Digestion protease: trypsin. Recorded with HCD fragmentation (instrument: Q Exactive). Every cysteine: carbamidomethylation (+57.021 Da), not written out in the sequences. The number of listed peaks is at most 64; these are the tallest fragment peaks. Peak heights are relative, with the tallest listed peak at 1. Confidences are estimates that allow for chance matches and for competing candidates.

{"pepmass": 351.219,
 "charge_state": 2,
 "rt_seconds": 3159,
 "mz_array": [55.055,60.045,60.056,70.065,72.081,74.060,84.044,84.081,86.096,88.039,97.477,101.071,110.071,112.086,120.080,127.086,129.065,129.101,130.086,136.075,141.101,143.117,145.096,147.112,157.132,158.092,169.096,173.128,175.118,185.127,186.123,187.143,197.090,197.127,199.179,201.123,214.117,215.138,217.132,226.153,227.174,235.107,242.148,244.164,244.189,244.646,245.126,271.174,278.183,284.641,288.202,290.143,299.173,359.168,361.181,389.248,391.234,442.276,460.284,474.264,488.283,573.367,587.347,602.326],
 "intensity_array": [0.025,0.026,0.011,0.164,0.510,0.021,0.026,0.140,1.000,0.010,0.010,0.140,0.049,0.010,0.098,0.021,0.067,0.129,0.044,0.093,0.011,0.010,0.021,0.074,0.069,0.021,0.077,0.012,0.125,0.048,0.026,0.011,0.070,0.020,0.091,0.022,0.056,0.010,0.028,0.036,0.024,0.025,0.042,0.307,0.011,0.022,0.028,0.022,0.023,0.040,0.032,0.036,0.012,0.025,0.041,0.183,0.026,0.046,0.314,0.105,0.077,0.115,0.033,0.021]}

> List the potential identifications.
GALATLR
How sure: 99%

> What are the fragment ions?
74.06 [imm. T] | 86.10 [imm. L/I] | 101.07 [a2] | 112.09 [imm. R-NH3] | 129.07 [b2] | 157.13 [AL-CO internal] | 158.09 [y1-NH3] | 175.12 [y1] | 185.13 [AL internal] | 187.14 [TL-CO internal] | 197.13 [TL-H2O internal] | 215.14 [TL internal] | 242.15 [b3] | 271.17 [y2-NH3] | 278.18 [y5-H2O 2+] | 288.20 [y2] | 389.25 [y3] | 442.28 [y4-H2O] | 460.28 [y4] | 573.37 [y5]

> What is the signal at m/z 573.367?
The peak at m/z 573.367 is y5: the last 5 residues (LATLR), charge 1+.

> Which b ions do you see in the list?
b2 and b3.

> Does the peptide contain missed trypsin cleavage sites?
The peptide contains none.

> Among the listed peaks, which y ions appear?
y1, y2, y3, y4 and y5.